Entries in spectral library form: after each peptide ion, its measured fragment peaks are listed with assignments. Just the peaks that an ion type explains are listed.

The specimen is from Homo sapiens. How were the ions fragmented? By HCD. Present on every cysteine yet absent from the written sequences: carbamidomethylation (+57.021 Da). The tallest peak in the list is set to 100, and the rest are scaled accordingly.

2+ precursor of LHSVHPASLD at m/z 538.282
110.07 (29) [immonium H]
134.04 (8) [y1]
169.10 (8) [PA internal]
173.13 (26) [SL-CO internal]
201.12 (28) [SL internal]
223.16 (23) [a2]
247.13 (14) [y2]
251.15 (100) [b2]
256.13 (15) [PAS internal]
306.16 (8) [HPA internal]
324.17 (19) [HSV internal]
334.16 (8) [y3]
336.18 (7) [b6^2]
338.18 (9) [b3]
369.21 (10) [PASL internal]
371.70 (30) [b7^2]
406.21 (84) [b8-H2O^2]
415.22 (61) [b8^2]
419.24 (11) [b4-H2O]
437.25 (8) [b4]
461.23 (11) [HSVH internal]
462.76 (24) [b9-H2O^2]
471.76 (8) [b9^2]
472.73 (11) [y9-H2O^2]
481.74 (45) [y9^2]
484.24 (9) [y5-H2O]
502.25 (76) [y5]
529.28 (21) [prec-H2O^2]
546.32 (20) [a5]
556.30 (11) [b5-H2O]
574.31 (53) [b5]
639.31 (12) [y6]
742.40 (11) [b7]
807.40 (8) [y8-H2O]
811.42 (10) [b8-H2O]
825.41 (81) [y8]
829.43 (10) [b8]
Probability: 0.99

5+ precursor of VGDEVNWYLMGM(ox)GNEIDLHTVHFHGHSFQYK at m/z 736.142
104.05 (35) [immonium M]
110.07 (10) [immonium H]
129.10 (9) [a2]
136.08 (100) [immonium Y]
147.11 (7) [y1]
159.09 (24) [immonium W]
205.06 (11) [GM(ox) internal]
245.08 (6) [DE internal]
249.16 (9) [YL-CO internal]
277.15 (6) [YL internal]
301.13 (8) [NW internal]
302.10 (7) [GDE internal]
310.18 (10) [y2]
336.10 (6) [MGM(ox) internal]
401.17 (13) [b4]
464.19 (7) [NWY internal]
500.24 (6) [b5]
614.28 (10) [b6]
644.31 (7) [y10^2]
744.36 (12) [y12^2]
756.03 (20) [y19^3]
783.33 (13) [b7-NH3]
800.36 (27) [b7]
805.04 (10) [y20^3]
812.89 (13) [y13^2]
824.05 (33) [y21^3]
866.42 (9) [y7]
867.73 (21) [y22^3]
868.07 (40) [y22^3 iso1]
869.44 (13) [y14^2]
905.43 (9) [y23^3]
926.95 (26) [y15^2]
946.40 (11) [b8-NH3]
963.42 (21) [b8]
983.49 (19) [y16^2]
1003.48 (8) [y8]
1048.01 (10) [y17^2]
1059.48 (6) [b9-NH3]
1076.51 (10) [b9]
1105.03 (6) [y18^2]
1125.04 (7) [y19-NH3^2]
1133.54 (26) [y19^2]
1235.57 (10) [y21^2]
Probability: 0.90
Runners-up: VGDEVNWYLM(ox)GMGNEIDLHTVHFHGHSFQYK [0.05]